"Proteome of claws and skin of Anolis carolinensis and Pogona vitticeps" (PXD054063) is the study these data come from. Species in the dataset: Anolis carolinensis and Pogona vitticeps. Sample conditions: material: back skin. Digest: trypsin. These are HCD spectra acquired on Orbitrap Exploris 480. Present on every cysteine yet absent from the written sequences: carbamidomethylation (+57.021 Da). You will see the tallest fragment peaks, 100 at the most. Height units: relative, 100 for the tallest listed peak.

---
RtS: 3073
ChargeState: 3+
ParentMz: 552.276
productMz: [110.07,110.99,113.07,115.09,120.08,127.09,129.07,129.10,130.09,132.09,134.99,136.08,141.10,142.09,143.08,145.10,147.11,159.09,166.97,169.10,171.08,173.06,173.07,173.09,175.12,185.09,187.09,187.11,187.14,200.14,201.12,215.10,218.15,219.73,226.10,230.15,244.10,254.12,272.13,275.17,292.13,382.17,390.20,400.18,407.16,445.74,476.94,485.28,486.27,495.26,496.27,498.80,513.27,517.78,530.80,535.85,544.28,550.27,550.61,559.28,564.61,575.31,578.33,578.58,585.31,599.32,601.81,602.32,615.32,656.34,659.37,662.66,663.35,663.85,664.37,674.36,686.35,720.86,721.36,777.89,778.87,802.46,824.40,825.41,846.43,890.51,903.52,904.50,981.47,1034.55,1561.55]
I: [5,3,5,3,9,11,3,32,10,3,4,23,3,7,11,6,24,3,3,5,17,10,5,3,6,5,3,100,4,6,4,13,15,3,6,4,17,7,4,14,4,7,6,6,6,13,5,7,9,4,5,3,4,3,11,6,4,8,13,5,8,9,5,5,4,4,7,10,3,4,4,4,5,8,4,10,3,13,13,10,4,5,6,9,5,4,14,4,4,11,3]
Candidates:
  DVDGAYMTKVDLEAK (confidence 99%)
PTMs: none
Monoisotopic mass: 1653.7920 Da
Share of listed intensity explained: 47%
Bonds covered: 10 of 14
Protein: Keratin, type II cytoskeletal cochleal-like (LOC110090297, A0A6J0VFV2)
Explained peaks: y1-H2O = 129.10, y1-NH3 = 130.09, Imm-Y = 136.08, y1 = 147.11, a2 = 187.11, y2-H2O = 200.14, y2-NH3 = 201.12, b2 = 215.10, y2 = 218.15, DGA internal = 244.10, GAY internal = 292.13, DGAY internal = 407.16, y9++ = 517.78, y5 = 575.31, y10++ = 599.32, y12++ = 663.35, y12++ 13C = 663.85, y6 = 674.36, y13++ = 720.86, y13++ 13C = 721.36, y7 = 802.46, y8 = 903.52, y9 = 1034.55